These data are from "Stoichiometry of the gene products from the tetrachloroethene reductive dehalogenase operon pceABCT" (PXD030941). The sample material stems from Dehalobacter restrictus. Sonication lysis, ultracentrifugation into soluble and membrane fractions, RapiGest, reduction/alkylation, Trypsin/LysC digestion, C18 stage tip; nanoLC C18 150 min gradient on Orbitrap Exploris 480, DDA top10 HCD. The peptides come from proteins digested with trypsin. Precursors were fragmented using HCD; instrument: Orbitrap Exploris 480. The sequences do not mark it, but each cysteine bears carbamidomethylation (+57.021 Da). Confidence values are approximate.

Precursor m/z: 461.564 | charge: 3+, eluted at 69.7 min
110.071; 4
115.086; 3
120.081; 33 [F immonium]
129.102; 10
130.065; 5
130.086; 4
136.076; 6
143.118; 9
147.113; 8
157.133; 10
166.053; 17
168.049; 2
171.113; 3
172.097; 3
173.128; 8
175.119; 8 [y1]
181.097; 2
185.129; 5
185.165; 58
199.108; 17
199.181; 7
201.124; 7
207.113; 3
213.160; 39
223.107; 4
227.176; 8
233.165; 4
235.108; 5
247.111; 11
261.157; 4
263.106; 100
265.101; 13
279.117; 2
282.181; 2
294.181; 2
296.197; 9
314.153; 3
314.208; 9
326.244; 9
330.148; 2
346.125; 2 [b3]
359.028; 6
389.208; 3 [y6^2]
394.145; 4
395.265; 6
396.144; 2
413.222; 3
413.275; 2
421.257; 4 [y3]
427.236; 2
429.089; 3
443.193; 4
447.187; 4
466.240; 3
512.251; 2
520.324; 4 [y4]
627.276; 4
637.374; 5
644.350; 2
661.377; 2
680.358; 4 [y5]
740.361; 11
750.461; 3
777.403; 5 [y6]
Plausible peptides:
* ETDFIPCVVFR 0.90
PTMs: only the fixed ones
Molecular formula: C63H95N15O18S
Matched intensity: 12%
Backbone bonds with an ion: 6 of 10
Measured neutral mass: 1381.670 Da
Residues whose order the peaks leave open: E1-D3, F4-I5, V9-F10